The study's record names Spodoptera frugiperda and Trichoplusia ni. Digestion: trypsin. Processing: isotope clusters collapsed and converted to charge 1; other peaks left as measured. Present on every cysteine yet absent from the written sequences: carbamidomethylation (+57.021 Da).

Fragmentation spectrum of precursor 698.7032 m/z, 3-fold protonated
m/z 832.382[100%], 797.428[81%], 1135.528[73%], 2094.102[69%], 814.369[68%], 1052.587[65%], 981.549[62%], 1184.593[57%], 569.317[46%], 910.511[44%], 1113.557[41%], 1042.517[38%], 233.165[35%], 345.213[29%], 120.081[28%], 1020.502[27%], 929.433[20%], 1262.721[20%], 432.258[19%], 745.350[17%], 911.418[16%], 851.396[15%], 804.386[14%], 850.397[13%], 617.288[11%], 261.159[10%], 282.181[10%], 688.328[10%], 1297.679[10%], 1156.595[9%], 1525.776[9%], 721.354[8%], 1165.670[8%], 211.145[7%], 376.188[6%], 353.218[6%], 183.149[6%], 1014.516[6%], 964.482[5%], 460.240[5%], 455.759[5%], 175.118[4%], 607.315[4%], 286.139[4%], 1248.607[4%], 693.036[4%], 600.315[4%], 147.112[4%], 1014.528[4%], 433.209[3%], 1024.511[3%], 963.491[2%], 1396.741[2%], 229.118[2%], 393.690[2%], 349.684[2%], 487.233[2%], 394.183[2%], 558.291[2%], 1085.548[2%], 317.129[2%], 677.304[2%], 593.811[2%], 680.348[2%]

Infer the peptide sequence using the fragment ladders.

The precursor sits at m/z 698.7032 with charge 3+, so the neutral mass is 2093.088 Da.

From the C-terminus, the y series, with water plus one proton (19.018) as its origin:
y1 175.118: +156.100 = R
y 432.258: +257.140 = maybe E + K, or R + T; order not shown
y 569.317: +137.059 = H
y 797.428: +228.111 = maybe D + L/I, or E + V, or M + P; order not shown
y 910.511: +113.083 = L/I
y 981.549: +71.038 = A
y 1052.587: +71.038 = A
y 1165.670: +113.083 = L/I
y 1262.721: +97.051 = P
The gap from the last y ion to the whole peptide (MH+) is 831.37, which corresponds to an unread stretch

The b series goes from the N-terminus, and its starting value is a proton (1.007):
b 617.288: +616.281 = an unread stretch
b 688.328: +71.040 = A
b 745.350: +57.022 = G
b 832.382: +87.032 = S
b 929.433: +97.051 = P
b 1042.517: +113.084 = L/I
b 1113.557: +71.040 = A
b 1184.593: +71.036 = A
b 1297.679: +113.086 = L/I
b 1396.741: +99.062 = V
b 1525.776: +129.035 = E

Reading, N- to C-terminus: <gap 616.281>AGSPLAALVEH<gap 257.140>R (unresolved stretches are given as masses). Any L could be I.

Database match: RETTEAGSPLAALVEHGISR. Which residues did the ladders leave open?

616.281 = RETTE (calculated 616.282)
257.140 = GIS (calculated 257.138)
Calculated mass 2093.087 Da; observed 2093.088 Da.

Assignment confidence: confident
Peaks accounted for:
175.118,y1
183.149,int PL-CO
211.145,int PL
229.118,int VE
282.181,int PLA
349.684,y6²⁺
353.218,int PLAA
432.258,y4
455.759,y8²⁺
569.317,y5
617.288,b5
680.348,y6-H2O
688.328,b6
693.036,precursor-NH3³⁺
745.350,b7
797.428,y7
804.386,a8
814.369,b8-H2O
832.382,b8
910.511,y8
911.418,b9-H2O
929.433,b9
981.549,y9
1014.528,a10
1024.511,b10-H2O
1042.517,b10
1052.587,y10
1113.557,b11
1156.595,a12
1165.670,y11
1184.593,b12
1262.721,y12
1297.679,b13
1396.741,b14
1525.776,b15
2094.102,precursor